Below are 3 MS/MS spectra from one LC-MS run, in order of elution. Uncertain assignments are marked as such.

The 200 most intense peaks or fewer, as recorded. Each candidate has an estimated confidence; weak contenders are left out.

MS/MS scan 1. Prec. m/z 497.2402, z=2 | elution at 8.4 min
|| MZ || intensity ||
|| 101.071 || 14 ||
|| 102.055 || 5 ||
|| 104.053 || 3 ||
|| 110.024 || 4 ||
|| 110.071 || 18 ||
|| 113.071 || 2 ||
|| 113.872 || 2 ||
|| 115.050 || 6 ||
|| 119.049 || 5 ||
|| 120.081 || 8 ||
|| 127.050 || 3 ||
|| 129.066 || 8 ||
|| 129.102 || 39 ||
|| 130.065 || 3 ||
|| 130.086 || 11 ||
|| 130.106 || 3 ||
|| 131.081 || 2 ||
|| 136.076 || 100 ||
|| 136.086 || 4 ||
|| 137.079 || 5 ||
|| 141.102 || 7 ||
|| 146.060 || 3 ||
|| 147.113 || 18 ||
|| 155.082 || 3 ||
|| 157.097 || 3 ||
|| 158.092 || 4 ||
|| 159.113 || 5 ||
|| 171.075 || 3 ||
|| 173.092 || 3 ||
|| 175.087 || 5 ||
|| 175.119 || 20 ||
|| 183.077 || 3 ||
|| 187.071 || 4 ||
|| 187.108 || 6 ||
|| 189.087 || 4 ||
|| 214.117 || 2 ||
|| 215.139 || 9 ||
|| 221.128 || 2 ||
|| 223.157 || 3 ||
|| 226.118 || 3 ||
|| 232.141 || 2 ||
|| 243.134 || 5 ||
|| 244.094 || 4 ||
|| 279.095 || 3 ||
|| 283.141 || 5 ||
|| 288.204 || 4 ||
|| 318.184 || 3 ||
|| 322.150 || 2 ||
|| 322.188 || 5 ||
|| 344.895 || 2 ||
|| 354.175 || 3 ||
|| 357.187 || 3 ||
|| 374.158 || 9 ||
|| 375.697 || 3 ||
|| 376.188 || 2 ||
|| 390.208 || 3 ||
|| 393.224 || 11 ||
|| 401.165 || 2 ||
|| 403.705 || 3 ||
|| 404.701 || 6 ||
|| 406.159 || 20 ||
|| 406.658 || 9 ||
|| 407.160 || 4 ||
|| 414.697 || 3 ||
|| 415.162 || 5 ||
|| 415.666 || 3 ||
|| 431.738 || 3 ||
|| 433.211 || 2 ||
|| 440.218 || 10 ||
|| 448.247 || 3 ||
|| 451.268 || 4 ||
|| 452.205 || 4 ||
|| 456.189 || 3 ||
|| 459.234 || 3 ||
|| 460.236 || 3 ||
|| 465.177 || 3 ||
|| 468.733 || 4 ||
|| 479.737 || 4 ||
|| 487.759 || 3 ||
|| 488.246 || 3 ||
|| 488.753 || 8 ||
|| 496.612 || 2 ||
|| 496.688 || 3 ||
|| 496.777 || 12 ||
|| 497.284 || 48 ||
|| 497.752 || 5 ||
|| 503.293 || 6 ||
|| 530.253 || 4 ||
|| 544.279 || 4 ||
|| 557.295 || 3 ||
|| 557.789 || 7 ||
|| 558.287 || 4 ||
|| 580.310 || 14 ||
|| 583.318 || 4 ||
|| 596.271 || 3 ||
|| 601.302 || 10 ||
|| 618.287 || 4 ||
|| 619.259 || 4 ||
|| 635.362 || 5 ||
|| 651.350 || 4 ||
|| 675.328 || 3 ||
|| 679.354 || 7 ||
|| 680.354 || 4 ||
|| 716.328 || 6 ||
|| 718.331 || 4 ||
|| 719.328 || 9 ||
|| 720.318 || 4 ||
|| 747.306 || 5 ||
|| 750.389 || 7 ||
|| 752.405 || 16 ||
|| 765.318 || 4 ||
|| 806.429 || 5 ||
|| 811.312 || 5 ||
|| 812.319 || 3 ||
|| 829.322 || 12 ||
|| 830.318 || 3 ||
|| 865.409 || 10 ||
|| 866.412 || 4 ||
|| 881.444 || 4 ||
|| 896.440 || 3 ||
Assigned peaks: y1 = 175.119, y2 = 322.188, y3 = 393.224, y4 = 635.362, y4++ = 318.184, y5 = 750.389, y5++ = 375.697, y6 = 865.409, y6++ = 433.211, y7++ = 468.733, b2 = 129.066, b3 = 244.094, y1-NH3 = 158.092, a2 = 101.071, F immonium = 120.081, y6 isotope = 866.412
Best match: GADDK[+114.0429]AFR (confidence 0.95)
Formula: C41H64N14O15
Mass error: -1.7 ppm
Bonds covered: 7 of 7

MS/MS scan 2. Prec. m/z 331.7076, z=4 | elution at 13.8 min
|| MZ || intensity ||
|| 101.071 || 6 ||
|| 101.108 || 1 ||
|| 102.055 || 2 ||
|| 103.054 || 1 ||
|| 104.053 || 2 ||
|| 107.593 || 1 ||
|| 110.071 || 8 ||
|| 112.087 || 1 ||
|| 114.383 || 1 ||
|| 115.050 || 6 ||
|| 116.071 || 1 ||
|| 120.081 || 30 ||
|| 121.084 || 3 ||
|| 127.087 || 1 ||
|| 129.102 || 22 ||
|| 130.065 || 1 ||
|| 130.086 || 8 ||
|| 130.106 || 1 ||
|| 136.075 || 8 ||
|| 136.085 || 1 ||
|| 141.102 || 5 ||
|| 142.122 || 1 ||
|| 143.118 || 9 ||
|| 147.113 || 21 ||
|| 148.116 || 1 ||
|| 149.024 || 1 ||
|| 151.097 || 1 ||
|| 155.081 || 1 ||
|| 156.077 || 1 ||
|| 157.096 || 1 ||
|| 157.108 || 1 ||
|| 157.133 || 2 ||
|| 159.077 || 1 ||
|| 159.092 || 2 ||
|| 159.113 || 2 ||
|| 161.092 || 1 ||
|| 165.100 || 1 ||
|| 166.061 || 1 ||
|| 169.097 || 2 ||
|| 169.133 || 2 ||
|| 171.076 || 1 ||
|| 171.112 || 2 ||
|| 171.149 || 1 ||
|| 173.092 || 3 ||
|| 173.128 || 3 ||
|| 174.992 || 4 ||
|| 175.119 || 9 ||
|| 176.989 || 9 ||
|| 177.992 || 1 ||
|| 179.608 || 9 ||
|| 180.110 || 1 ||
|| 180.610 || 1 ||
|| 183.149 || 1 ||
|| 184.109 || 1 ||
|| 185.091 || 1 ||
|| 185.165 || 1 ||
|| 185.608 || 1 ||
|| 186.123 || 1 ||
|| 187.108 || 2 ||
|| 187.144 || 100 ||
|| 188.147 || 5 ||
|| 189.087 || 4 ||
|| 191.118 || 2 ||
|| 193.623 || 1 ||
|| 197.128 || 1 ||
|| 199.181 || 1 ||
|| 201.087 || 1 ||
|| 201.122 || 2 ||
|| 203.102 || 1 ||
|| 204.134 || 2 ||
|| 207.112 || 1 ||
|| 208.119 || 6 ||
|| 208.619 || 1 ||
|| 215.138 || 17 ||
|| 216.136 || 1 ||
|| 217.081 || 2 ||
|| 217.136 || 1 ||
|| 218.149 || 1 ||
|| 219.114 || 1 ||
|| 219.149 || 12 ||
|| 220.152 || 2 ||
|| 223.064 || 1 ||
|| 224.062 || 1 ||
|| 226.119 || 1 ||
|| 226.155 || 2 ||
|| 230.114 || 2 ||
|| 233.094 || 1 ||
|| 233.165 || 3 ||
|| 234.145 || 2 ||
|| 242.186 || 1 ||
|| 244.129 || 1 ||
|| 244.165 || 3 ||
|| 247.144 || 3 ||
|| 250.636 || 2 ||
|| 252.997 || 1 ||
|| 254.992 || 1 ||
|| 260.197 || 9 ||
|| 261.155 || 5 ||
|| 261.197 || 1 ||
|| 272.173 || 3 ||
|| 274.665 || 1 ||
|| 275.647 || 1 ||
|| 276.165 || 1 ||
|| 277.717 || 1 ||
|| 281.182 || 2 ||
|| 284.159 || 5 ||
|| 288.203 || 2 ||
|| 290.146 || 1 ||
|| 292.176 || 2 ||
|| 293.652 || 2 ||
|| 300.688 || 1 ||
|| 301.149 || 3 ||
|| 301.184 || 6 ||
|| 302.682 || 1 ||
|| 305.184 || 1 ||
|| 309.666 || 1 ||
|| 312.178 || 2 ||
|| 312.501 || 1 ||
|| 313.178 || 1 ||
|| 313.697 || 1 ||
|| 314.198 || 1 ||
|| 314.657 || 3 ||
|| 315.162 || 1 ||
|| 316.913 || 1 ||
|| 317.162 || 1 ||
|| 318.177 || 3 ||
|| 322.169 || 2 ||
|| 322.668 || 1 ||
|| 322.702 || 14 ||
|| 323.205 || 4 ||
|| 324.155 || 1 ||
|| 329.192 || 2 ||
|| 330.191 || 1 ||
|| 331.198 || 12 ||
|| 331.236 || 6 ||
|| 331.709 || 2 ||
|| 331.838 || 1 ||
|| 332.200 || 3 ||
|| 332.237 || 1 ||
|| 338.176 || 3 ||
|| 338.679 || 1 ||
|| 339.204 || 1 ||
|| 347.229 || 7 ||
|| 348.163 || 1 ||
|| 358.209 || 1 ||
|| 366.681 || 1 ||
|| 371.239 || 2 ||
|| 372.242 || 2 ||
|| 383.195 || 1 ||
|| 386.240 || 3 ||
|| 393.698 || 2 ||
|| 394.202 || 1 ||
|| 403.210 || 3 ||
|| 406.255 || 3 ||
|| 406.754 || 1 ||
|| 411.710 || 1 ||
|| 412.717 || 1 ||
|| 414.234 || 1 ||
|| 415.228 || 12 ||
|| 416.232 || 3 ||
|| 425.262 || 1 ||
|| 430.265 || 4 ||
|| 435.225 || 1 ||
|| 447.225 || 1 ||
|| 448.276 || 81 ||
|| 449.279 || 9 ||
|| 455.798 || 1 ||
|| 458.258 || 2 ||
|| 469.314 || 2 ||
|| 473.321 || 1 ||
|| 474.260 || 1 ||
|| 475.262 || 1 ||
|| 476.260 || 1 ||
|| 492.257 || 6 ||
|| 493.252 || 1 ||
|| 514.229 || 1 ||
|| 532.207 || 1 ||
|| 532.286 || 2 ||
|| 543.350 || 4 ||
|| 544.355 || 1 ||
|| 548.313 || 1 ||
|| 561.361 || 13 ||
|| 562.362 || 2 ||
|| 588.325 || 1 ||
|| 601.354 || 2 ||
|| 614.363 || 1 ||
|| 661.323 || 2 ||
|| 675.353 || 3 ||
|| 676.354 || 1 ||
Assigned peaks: nothing assigned
Best match: no reliable match

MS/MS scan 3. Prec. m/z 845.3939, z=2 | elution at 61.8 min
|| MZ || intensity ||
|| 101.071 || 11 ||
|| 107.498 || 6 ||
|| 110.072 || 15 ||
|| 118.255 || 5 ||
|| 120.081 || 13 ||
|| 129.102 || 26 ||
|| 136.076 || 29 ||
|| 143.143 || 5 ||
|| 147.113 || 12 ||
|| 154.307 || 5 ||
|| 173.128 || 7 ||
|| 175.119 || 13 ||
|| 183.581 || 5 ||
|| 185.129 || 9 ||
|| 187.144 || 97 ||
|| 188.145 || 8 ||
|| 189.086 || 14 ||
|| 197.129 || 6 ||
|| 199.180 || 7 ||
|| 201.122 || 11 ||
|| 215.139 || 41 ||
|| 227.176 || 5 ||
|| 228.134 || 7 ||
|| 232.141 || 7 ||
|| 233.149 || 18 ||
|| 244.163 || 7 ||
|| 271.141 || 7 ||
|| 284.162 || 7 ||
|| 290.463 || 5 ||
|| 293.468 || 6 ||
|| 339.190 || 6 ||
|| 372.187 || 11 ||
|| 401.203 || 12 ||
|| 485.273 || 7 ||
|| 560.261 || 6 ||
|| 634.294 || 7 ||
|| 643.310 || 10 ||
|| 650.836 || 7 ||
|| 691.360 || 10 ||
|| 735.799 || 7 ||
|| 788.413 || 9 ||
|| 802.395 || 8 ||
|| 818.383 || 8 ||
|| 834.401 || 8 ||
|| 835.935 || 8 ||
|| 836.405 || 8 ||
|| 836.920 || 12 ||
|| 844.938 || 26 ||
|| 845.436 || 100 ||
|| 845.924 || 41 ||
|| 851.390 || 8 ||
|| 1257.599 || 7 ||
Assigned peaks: nothing assigned
Best match: unknown

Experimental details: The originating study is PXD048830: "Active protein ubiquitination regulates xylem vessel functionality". Species sampled: Arabidopsis thaliana. Urea lysis, filter-aided trypsin digestion, K-ε-GG immunoaffinity enrichment of ubiquitinated peptides, label-free; EASY-nLC 1200 C18 115 min gradient, Q Exactive Plus, data-dependent TOP15. Recorded for this sample: material: seedling; treatment: dexamethasone (DEX); dose: 10 uM; time: 6 h; medium: Murashige and Skoog medium; extract: ubiquitin remnant (K-ε-GG) peptide immunoprecipitation. Digested with trypsin. Fragmentation: HCD; instrument: Q Exactive Plus.